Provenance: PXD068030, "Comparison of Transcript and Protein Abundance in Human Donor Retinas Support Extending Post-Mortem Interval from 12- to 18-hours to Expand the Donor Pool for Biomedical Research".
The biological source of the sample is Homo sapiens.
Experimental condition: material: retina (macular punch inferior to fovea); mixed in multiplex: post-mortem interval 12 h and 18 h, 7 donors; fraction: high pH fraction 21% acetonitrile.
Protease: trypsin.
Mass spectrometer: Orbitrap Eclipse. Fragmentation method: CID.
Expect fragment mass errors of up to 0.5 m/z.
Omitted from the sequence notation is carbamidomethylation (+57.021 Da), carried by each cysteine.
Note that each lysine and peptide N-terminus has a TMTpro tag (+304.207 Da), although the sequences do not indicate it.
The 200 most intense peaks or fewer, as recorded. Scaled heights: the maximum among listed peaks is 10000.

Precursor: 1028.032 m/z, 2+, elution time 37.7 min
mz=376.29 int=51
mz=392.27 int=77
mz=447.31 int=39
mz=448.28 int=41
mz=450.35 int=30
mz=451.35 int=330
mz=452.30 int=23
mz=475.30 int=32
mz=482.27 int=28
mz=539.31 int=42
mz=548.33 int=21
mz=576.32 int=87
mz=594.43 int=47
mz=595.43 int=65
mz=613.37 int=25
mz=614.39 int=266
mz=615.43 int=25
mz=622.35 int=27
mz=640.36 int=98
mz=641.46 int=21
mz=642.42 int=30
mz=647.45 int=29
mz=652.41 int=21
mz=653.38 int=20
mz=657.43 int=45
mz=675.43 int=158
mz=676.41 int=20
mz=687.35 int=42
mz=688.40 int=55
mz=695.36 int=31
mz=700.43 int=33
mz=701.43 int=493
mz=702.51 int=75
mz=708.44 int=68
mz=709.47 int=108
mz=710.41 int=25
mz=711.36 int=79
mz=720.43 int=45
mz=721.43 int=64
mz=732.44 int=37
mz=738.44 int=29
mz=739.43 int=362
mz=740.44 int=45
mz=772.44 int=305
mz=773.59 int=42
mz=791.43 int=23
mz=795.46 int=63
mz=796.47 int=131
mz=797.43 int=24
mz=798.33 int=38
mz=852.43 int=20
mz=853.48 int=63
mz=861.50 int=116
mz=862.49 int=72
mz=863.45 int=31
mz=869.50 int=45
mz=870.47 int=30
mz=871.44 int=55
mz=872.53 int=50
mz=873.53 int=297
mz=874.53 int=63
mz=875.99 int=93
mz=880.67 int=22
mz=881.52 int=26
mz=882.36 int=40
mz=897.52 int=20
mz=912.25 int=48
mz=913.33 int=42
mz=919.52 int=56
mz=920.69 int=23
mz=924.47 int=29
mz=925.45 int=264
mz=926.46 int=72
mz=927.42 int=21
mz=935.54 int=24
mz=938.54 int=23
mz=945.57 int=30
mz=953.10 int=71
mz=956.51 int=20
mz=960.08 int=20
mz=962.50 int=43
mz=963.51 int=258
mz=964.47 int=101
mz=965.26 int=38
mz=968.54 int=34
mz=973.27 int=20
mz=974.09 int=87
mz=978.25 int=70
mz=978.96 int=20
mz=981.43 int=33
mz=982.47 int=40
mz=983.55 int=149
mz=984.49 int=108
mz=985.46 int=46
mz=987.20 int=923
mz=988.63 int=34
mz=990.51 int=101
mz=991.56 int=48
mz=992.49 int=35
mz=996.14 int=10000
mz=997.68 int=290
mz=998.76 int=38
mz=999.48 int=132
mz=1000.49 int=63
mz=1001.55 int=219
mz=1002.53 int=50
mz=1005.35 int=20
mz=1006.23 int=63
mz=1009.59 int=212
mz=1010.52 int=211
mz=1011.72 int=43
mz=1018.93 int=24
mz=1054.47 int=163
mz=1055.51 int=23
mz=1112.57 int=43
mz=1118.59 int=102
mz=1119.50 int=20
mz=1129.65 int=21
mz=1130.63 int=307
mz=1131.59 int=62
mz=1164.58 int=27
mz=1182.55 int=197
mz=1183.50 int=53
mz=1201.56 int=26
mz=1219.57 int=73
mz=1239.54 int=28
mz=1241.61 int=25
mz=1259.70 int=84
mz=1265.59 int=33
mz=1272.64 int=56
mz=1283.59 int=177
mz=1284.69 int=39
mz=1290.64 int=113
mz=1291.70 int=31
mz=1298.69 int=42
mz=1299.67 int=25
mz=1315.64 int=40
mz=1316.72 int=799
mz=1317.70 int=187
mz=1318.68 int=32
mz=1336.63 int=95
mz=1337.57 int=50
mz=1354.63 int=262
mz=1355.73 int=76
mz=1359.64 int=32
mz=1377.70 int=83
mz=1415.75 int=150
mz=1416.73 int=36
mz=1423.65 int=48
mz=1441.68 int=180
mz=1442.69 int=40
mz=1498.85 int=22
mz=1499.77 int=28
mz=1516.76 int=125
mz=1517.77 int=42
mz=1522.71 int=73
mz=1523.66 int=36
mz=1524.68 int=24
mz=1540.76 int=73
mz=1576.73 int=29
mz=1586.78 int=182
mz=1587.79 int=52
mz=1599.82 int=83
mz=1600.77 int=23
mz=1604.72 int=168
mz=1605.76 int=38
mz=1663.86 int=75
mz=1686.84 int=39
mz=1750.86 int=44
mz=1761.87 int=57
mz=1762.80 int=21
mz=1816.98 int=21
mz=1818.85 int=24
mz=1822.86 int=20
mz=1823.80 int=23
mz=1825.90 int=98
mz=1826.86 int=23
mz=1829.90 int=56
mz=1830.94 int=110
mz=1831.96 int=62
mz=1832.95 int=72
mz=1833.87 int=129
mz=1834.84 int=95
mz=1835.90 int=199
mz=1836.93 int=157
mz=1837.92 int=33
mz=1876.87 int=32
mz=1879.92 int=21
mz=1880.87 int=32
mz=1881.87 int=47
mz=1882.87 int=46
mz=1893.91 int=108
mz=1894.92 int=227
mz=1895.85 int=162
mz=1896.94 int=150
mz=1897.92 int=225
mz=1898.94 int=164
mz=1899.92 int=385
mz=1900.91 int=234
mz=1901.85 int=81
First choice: SM(+15.99)TVGEEQTASYK
Match confidence: secure
Chemical formula: C75[13C]14H145N17[15N]4O31S
Monoisotopic mass: 2054.0487 Da
Explained intensity: 17%
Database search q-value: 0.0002
Source protein: Isoform 3 of Microtubule-associated protein 4 (MAP4, P27816-3)
Precursor neutral mass: 2054.049 Da
Order not shown by the fragments: S1-V4, G5-E6
Identified fragments:
* 451.35 = y_1
* 452.30 = y_1 isotope
* 614.39 = y_2
* 615.43 = y_2 isotope
* 701.43 = y_3
* 702.51 = y_3 isotope
* 739.43 = b_4
* 740.44 = b_4 isotope
* 772.44 = y_4
* 773.59 = y_4 isotope
* 873.53 = y_5
* 874.53 = y_5 isotope
* 925.45 = b_6
* 926.46 = b_6 isotope
* 1001.55 = y_6
* 1002.53 = y_6 isotope
* 1130.63 = y_7
* 1131.59 = y_7 isotope
* 1316.72 = y_9
* 1317.70 = y_9 isotope
* 1354.63 = b_10
* 1355.73 = b_10 isotope